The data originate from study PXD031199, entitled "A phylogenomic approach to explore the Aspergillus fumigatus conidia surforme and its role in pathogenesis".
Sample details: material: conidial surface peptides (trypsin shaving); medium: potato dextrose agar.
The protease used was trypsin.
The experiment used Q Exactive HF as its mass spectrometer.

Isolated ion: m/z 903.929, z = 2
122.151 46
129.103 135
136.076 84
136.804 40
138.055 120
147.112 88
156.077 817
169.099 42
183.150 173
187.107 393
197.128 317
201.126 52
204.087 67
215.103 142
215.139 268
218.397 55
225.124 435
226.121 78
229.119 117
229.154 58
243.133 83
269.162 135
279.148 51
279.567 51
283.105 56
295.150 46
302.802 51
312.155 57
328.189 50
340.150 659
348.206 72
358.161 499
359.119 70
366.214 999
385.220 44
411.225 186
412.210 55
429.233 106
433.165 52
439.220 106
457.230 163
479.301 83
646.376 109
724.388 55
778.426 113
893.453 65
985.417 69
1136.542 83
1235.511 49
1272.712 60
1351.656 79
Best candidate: ELDVVDGGEDGQNIPLH, very high
Calculated mass: 1805.8432 Da
Share of listed intensity explained: 70%
Bonds covered: 10 of 16
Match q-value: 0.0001
Neutral mass: 1805.843 Da
Specificity: one end was not made by the enzyme
Annotation: y1+ at 156.077, y2+ at 269.162, y3+ at 366.214, y4+ at 479.301, y7+ at 778.426, y8+ at 893.453, y11+ at 1136.542, b2+ at 243.133, b3+ at 358.161, b4+ at 457.230, y3-H2O+ at 348.206, b2-H2O+ at 225.124, b3-H2O+ at 340.150, b4-H2O+ at 439.220, a2+ at 215.139, a4+ at 429.233, int DV-CO at 187.107, int LD-CO at 201.126, int DV at 215.103, int LD at 229.119, int LDV at 328.189, int DGGE at 359.119